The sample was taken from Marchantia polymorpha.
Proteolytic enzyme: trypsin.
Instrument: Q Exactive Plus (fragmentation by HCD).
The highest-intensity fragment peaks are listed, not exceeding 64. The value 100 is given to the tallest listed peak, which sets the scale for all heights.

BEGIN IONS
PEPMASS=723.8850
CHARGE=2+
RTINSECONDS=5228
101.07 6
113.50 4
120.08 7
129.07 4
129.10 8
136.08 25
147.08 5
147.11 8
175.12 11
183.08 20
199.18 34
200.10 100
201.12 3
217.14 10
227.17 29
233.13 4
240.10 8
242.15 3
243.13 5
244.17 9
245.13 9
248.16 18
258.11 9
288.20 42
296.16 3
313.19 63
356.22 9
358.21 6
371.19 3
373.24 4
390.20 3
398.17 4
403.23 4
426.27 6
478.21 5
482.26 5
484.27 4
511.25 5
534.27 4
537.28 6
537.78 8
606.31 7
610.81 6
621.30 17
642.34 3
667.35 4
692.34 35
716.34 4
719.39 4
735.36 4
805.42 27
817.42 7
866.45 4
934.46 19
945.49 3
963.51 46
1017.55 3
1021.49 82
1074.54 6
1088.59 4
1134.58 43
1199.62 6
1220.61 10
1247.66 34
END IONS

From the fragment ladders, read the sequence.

Precursor m/z 723.8850 at 2+ works out to 1445.755 Da neutral mass.

y-ion ladder, read starting at the C-terminus, from H2O plus a proton (19.018):
y1 175.12: +156.10 = R
y2 288.20: +113.08 = L/I
y3 403.23: +115.03 = D
y4 534.27: +131.04 = M
y5 621.30: +87.03 = S
y6 692.34: +71.04 = A
y7 805.42: +113.08 = L/I
y8 934.46: +129.04 = E
y9 1021.49: +87.03 = S
y10 1134.58: +113.09 = L/I
y11 1247.66: +113.08 = L/I
Difference between MH+ and the last y ion: 199.10 = a gap, perhaps A + Q

b ladder as read from the N-terminus, with a proton (1.007) as the base:
b2 200.10: +199.09 = a gap, perhaps A + Q
b3 313.19: +113.09 = L/I
b4 426.27: +113.08 = L/I
b6 642.34: +216.07 = a gap, perhaps D + T, or E + S

So far the sequence reads <199.09>LLSELASMDLR, with masses in place of the unread parts. Mass does not tell L from I, so L stands for either.

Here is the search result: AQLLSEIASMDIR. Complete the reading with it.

Gap 199.09 -> AQ (199.096)
Whole peptide: calculated 1445.755 Da, measured 1445.755.

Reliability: 99%
Identified fragments:
y1 175.12
y2 288.20
y3 403.23
y4 534.27
y5 621.30
y6 692.34
y7 805.42
y8 934.46
y9 1021.49
y9++ 511.25
y10 1134.58
y11 1247.66
b2 200.10
b3 313.19
b4 426.27
b6 642.34
b2-NH3 183.08
b3-NH3 296.16
internal-LL-CO 199.18
internal-LS 201.12
internal-LL 227.17
internal-QL 242.15
internal-EI 243.13
imm(Q) 101.07